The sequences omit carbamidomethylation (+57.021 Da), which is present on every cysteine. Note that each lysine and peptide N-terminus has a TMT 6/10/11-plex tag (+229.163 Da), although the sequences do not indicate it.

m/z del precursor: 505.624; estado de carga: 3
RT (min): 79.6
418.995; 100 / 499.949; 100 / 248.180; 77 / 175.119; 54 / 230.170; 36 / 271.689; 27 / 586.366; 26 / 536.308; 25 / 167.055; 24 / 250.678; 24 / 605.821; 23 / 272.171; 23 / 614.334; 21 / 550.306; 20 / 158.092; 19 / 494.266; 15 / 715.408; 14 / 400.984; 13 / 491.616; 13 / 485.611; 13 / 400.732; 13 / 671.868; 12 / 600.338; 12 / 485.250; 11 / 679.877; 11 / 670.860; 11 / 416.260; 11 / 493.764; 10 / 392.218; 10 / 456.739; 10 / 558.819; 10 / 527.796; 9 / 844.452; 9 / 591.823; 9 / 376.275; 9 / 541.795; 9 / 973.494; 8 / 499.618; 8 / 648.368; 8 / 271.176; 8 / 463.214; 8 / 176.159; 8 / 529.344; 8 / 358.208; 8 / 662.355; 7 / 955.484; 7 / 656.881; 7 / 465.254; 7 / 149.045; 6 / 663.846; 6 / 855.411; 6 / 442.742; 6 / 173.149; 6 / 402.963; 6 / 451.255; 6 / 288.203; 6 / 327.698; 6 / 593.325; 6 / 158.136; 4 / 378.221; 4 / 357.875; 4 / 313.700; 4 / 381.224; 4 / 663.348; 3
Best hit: RREEEGLQLR
Certainty: weak
Other candidates: RREEEGIQLR (weak)
Precursor neutral mass: 1513.850 Da
Peak identities, taking the likeliest candidate:
| m/z | ion |
|---|---|
| 499.949 | prec-NH3 3+ |
| 175.119 | y(1) |
| 230.170 | intact tag |
| 271.689 | b(2) 2+ |
| 586.366 | y(5) |
| 605.821 | b(8)-NH3 2+ |
| 614.334 | b(8) 2+ |
| 550.306 | b(7) 2+ |
| 158.092 | y(1)-NH3 |
| 715.408 | y(6) |
| 400.732 | b(4) 2+ |
| 485.250 | b(6)-NH3 2+ |
| 416.260 | y(3) |
| 493.764 | b(6) 2+ |
| 392.218 | b(4)-NH3 2+ |
| 456.739 | b(5)-NH3 2+ |
| 844.452 | y(7) |
| 541.795 | b(7)-NH3 2+ |
| 973.494 | y(8) |
| 499.618 | prec-H2O 3+ |
| 271.176 | y(2)-NH3 |
| 529.344 | y(4) |
| 358.208 | y(6) 2+ |
| 955.484 | y(8)-H2O |
| 465.254 | b(5) 2+ |
| 288.203 | y(2) |
| 327.698 | b(3)-NH3 2+ |

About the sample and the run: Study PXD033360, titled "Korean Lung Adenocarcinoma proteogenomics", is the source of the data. Taxon: Homo sapiens. The sample: material: lung tissue; clinical group: never-smoker lung adenocarcinoma without EGFR or ALK alteration; extract: tryptic peptides, high-pH reversed-phase fraction, global proteome; fraction: 15. Protein digestion was performed with trypsin. The instrument in this experiment was Q Exactive; ions were fragmented by HCD.